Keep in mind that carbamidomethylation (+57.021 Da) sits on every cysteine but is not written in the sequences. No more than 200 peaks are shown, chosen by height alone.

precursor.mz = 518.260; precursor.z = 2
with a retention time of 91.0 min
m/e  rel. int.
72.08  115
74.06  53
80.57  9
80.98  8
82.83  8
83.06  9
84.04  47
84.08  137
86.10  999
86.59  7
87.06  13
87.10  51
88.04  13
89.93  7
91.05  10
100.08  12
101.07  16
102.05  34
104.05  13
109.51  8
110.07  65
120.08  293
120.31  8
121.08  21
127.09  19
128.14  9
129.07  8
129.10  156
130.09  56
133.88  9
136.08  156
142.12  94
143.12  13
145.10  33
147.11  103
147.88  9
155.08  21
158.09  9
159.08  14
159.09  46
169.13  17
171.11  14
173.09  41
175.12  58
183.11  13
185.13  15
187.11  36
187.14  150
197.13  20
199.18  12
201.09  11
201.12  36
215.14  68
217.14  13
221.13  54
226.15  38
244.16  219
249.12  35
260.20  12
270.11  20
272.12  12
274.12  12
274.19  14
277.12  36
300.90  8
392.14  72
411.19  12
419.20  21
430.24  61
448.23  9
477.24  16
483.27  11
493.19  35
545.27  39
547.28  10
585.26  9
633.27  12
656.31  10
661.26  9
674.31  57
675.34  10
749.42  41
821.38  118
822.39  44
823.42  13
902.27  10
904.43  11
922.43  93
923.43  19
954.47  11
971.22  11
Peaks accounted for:
147.11  y1
244.16  y2
430.24  y3
545.27  y4
674.31  y5
821.38  y6
411.19  y6^2+
922.43  y7
215.14  b2
129.10  y1-H2O
130.09  y1-NH3
226.15  y2-H2O
656.31  y5-H2O
904.43  y7-H2O
197.13  b2-H2O
187.14  a2
221.13  internal TF-CO
249.12  internal TF
277.12  internal FE
392.14  internal FED
493.19  internal TFED
74.06  imm. T
84.04  imm. E-H2O
84.08  imm. K-NH3
86.10  imm. L/I
88.04  imm. D
102.05  imm. E
120.08  imm. F
159.09  imm. W
87.10  imm. L/I 13C
121.08  imm. F 13C
822.39  y6 13C
923.43  y7 13C
Sequences that fit: {"ITFEDWPK": 0.99}
Formula: C50H70N10O14; Monoisotopic mass: 1034.5073 Da; Matched intensity: 72%; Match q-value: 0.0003; From protein: HPGDS (MEDL_28733, A0A8S3SDA4); Protein positions: 35-42; Species: Mytilus edulis; Observed mass: 1034.505 Da

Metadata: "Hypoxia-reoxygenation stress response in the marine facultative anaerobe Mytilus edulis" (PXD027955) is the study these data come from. The analysed material came from Mytilus edulis. The sample: material: digestive gland mitochondria; extract: phosphoprotein enrichment; treatment: hypoxia-reoxygenation (10 min anoxia, 15 min reoxygenation). Digestion protease: trypsin. Mass spectrometer used: Q Exactive.